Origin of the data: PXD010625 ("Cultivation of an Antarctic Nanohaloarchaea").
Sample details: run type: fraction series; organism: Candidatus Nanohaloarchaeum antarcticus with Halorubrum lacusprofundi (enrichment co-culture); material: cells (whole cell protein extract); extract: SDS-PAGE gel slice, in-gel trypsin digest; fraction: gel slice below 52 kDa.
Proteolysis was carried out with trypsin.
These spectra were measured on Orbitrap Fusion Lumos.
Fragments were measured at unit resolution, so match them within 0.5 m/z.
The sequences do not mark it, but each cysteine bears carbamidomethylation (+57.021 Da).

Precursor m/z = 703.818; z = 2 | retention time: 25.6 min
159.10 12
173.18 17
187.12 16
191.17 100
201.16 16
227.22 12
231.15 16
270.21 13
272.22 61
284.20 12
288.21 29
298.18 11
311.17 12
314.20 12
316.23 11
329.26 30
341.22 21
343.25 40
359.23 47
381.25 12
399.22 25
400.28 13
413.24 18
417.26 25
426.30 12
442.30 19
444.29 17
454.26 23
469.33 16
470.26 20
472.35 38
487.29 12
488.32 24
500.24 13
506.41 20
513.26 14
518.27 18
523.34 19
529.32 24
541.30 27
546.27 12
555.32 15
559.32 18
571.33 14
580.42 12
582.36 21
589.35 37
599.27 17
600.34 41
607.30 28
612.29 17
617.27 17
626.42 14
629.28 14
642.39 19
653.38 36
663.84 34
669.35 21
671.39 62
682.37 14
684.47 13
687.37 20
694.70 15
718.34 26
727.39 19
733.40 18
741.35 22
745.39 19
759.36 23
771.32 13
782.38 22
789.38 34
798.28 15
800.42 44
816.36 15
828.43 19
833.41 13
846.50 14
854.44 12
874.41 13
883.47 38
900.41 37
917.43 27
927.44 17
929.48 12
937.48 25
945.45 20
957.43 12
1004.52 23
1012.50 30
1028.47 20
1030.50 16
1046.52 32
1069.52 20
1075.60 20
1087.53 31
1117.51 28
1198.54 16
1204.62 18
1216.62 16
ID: SAIAEQAETEGETA [firm, 99%]
Molecular formula: C56H91N15O27
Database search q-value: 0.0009
Order not fixed by the main ion series: S1-A2, T9-E10, T13-A14
Fragment annotation: 159.10 (b2), 173.18 (y2-H2O), 191.17 (y2), 272.22 (b3), 343.25 (b4), 359.23 (y4-H2O), 444.29 (a5), 454.26 (b5-H2O), 472.35 (b5), 582.36 (b6-H2O), 600.34 (b6), 607.30 (y6), 653.38 (b7-H2O), 671.39 (b7), 718.34 (y7-H2O), 782.38 (b8-H2O), 800.42 (b8), 883.47 (b9-H2O), 917.43 (y9-H2O), 1012.50 (b10-H2O), 1030.50 (b10), 1069.52 (b11-H2O), 1087.53 (b11), 1117.51 (y11-H2O), 1198.54 (b12-H2O), 1216.62 (b12)